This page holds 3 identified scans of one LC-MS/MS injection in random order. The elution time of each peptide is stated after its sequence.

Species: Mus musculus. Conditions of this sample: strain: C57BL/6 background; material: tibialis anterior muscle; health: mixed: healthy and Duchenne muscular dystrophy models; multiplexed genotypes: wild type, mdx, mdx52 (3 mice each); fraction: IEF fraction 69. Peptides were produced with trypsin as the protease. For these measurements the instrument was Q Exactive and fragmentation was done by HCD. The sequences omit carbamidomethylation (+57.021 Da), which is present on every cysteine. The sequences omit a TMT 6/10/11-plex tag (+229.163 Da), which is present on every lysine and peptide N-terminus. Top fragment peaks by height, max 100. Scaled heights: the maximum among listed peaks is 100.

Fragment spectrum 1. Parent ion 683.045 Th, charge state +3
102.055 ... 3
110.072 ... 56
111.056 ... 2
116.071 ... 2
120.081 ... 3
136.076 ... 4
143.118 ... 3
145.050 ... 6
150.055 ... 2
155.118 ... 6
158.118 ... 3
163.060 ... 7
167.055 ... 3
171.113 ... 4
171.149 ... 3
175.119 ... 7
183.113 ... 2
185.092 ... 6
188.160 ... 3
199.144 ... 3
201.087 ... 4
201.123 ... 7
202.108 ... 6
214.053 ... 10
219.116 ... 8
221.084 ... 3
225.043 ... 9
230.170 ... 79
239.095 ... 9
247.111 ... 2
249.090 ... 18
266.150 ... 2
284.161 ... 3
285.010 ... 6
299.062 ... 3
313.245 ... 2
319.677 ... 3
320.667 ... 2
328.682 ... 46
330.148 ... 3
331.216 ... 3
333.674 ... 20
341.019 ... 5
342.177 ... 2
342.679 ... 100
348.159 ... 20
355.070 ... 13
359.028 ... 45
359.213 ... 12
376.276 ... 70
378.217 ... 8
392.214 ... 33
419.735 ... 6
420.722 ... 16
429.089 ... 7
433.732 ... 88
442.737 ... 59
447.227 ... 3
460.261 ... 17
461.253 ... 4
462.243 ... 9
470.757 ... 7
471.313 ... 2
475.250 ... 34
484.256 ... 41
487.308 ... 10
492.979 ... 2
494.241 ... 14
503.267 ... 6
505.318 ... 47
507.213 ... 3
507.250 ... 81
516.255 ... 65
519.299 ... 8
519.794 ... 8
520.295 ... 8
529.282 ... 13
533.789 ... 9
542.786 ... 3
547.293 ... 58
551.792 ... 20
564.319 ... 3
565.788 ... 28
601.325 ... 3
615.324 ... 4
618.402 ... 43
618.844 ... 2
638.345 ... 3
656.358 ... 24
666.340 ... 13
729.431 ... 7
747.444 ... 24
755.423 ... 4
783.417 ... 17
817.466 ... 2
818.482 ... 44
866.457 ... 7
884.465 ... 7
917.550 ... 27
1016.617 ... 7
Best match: ETSHVTM[Oxidation]VVAELEK
Confidence: very high
Close rivals: none in contention
Fragment assignments: y1 = 376.28 | y2 = 505.32 | y3 = 618.40 | y4 = 747.44 | y5 = 818.48 | y6 = 917.55 | y7 = 1016.62 | b1 = 359.21 | b2 = 460.26 | b3 = 547.29 | b4 2+ = 342.68 | b5 = 783.42 | b5 2+ = 392.21 | b6 = 884.47 | b6 2+ = 442.74 | b7 2+ = 516.26 | b8 2+ = 565.79 | b9 2+ = 615.32 | y2-H2O = 487.31 | y4-H2O = 729.43 | b3-H2O = 529.28 | b4-H2O = 666.34 | b4-H2O 2+ = 333.67 | b6-H2O = 866.46 | b6-H2O 2+ = 433.73 | b7-H2O 2+ = 507.25 | a1 = 331.22 | a3 = 519.30 | a5 = 755.42 | int(VA-CO) = 143.12 | int(VA) = 171.11 | int(VV-CO) = 171.15 | int(VT-H2O) = 183.11 | int(VV) = 199.14 | int(AE) = 201.09 | int(VT) = 201.12 | int(M[Oxidation]V-CO) = 219.12 | int(M[Oxidation]V) = 247.11 | int(TM[Oxidation]) = 249.09 | int(VTM[Oxidation]-H2O) = 330.15 | int(VTM[Oxidation]) = 348.16 | int(VTM[Oxidation]V) = 447.23 | imm. E = 102.06 | imm. H = 110.07 | whole tag = 230.17
Elution time: 42.7 minutes

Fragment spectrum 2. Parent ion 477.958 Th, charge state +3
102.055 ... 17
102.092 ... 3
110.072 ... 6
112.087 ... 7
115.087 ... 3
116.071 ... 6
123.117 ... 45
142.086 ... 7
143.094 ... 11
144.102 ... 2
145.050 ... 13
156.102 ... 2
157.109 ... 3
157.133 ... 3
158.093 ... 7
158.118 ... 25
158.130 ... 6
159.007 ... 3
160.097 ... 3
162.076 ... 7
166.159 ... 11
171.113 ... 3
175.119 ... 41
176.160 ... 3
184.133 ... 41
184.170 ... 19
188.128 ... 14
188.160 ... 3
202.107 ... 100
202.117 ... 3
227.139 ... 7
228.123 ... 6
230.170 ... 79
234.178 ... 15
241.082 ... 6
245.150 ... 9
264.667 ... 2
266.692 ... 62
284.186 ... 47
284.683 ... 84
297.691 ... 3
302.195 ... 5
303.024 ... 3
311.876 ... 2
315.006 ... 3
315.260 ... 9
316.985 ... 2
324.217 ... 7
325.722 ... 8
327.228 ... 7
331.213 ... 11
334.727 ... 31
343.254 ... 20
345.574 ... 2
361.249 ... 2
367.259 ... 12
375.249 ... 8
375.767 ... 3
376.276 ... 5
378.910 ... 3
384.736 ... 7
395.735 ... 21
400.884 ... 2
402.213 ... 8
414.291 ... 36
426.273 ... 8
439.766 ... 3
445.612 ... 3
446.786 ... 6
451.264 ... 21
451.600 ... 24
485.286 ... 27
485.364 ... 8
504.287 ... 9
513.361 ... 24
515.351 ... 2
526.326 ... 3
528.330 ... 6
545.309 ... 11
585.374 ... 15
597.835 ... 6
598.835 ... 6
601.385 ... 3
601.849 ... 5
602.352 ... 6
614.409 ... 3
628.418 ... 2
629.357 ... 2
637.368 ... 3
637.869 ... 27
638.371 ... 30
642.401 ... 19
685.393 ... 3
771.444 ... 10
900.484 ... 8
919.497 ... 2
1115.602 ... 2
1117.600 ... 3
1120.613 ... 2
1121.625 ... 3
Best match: IAVEEEKR
Confidence: very high
Close rivals: none in contention
Fragment assignments: y1 = 175.12 | y2 2+ = 266.69 | y3 2+ = 331.21 | y4 2+ = 395.74 | y5 = 919.50 | y7 2+ = 545.31 | b1 = 343.25 | b2 = 414.29 | b3 = 513.36 | b4 = 642.40 | b5 = 771.44 | b6 = 900.48 | y1-H2O = 157.11 | y1-NH3 = 158.09 | y2-NH3 = 515.35 | a1 = 315.26 | a3 = 485.36 | a4 = 614.41 | imm. E = 102.06 | imm. R-NH3 = 112.09 | whole tag = 230.17
Elution time: 25.3 minutes

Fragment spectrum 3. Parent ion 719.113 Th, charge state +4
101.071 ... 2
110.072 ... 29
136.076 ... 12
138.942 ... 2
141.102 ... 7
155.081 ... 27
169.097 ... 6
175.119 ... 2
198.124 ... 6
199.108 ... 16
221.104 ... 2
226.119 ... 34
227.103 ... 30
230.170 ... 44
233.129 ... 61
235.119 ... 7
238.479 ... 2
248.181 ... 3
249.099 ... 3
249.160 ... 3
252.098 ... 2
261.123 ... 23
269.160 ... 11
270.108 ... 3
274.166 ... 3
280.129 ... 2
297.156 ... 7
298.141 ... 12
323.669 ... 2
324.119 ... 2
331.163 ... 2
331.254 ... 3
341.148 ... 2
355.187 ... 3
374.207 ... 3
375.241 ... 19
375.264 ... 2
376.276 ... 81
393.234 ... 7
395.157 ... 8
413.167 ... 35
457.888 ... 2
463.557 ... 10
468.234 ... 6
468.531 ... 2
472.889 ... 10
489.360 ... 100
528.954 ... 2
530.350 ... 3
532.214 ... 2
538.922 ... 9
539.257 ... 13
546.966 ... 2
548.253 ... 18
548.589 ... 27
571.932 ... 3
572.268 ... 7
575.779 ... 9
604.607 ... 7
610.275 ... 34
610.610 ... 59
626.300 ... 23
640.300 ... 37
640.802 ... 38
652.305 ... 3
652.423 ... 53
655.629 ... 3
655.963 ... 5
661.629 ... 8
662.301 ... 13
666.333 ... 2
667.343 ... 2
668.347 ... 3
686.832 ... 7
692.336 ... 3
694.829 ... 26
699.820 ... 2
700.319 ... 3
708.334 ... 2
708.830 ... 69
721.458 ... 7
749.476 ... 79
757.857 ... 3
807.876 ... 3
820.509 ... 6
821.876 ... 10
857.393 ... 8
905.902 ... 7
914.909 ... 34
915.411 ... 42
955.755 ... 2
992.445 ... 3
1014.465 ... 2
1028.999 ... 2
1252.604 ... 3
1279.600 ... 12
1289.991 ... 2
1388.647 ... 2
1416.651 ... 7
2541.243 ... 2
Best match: YCRPESQEHPEADPGAAPYLK
Confidence: very high
Close rivals: none in contention
Fragment assignments: y1 = 376.28 | y2 = 489.36 | y3 = 652.42 | y4 = 749.48 | y4 2+ = 375.24 | y5 = 820.51 | b1 = 393.23 | b3 2+ = 355.19 | b5 2+ = 468.23 | b7 2+ = 575.78 | b8 = 1279.60 | b8 2+ = 640.30 | b9 = 1416.65 | b9 2+ = 708.83 | b9 3+ = 472.89 | b11 2+ = 821.88 | b11 3+ = 548.25 | b12 2+ = 857.39 | b12 3+ = 571.93 | b13 2+ = 914.91 | b13 3+ = 610.28 | b15 3+ = 661.63 | b3-NH3 = 692.34 | b9-H2O 2+ = 699.82 | b9-NH3 2+ = 700.32 | b13-H2O 2+ = 905.90 | int(AP-CO) = 141.10 | int(PG) = 155.08 | int(AP) = 169.10 | int(PE-CO) = 199.11 | int(PGA) = 226.12 | int(PE) = 227.10 | int(PY-CO) = 233.13 | int(HP) = 235.12 | int(PY) = 261.12 | int(DPG) = 270.11 | int(PEA-H2O) = 280.13 | int(PGAA) = 297.16 | int(PEA) = 298.14 | int(ADPG) = 341.15 | int(PYL) = 374.21 | int(PEAD) = 413.17 | imm. Q = 101.07 | imm. H = 110.07 | imm. Y = 136.08 | whole tag = 230.17 | b11 3+ M+1 = 548.59 | b13 3+ M+1 = 610.61 | b8 2+ M+1 = 640.80 | b13 2+ M+1 = 915.41
Elution time: 31.6 minutes